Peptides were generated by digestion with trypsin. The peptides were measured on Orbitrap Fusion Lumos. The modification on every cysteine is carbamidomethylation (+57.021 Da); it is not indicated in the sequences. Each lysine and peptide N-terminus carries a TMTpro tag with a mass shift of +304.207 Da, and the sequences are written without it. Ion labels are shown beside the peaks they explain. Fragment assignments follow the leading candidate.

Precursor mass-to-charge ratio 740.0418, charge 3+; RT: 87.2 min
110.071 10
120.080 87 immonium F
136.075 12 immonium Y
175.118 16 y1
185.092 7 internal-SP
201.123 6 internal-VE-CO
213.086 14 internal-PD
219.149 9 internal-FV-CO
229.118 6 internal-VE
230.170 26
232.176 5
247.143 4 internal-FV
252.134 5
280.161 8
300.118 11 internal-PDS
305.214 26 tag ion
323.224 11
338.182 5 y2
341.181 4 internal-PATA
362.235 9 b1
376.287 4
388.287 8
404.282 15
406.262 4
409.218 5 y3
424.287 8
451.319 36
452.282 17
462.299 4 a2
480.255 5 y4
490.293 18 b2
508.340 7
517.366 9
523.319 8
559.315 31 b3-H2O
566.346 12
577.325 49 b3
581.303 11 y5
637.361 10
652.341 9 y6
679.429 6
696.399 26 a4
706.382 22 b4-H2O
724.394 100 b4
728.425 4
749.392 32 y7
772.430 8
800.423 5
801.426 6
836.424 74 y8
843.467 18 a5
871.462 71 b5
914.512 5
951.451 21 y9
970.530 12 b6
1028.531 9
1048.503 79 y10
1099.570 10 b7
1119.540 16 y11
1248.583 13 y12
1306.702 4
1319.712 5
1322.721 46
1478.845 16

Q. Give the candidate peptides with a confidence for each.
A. GQSFFVEAPDSPATAAYR
Confidence in the match: very strong, 99%
Could also be: n/a
Looks chimeric with: FANYIDK [z=2] - y1 = 451.319, b2 = 523.319, y2 = 566.346, b3 = 637.361, y3 = 679.429, b4 = 800.423, b6 = 1028.531